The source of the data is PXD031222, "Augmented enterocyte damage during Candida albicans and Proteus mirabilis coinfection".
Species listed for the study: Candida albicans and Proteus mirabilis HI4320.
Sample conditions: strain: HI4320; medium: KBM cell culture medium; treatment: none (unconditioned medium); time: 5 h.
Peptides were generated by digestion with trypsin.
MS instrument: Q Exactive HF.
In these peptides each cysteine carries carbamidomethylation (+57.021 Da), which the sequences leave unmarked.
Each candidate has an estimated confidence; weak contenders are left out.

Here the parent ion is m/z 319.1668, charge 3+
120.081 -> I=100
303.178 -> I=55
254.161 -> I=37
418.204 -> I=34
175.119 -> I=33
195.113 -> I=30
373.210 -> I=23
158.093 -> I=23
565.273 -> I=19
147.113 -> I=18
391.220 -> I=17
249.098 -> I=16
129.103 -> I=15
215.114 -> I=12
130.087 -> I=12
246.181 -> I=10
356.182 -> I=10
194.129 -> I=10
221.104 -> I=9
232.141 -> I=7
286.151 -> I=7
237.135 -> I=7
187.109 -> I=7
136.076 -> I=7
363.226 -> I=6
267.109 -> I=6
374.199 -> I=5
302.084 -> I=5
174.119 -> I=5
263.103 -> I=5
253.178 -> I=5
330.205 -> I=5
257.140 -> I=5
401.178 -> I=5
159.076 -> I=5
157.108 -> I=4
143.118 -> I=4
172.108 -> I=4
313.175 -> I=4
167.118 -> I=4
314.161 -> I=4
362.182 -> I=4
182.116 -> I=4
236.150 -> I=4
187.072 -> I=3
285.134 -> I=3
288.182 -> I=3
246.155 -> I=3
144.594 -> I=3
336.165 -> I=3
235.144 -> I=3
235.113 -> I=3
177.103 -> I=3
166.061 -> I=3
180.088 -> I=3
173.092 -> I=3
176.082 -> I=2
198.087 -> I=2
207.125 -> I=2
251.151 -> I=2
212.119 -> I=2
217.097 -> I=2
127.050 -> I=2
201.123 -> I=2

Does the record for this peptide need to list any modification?
None to report.

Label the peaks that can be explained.
y1+ 175.119, y2+ 232.141, y3+ 303.178, y4+ 418.204, y5+ 565.273, b2+ 254.161, b3+ 391.220, y1-H2O+ 157.108, y1-NH3+ 158.093, y2-NH3+ 215.114, y3-NH3+ 286.151, y4-NH3+ 401.178, b2-H2O+ 236.150, b2-NH3+ 237.135, b3-H2O+ 373.210, b3-H2O++ 187.109, a3+ 363.226, int. DA-CO 159.076, int. DA 187.072, int. HF-CO 257.140, int. FD 263.103, int. HF 285.134, imm. F 120.081

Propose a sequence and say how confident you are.
RPHFDAGR
Reliability: 99%

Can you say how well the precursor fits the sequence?
Theoretical m/z = 319.1667, thus error = +0.2 ppm.

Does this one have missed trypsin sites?
None were missed.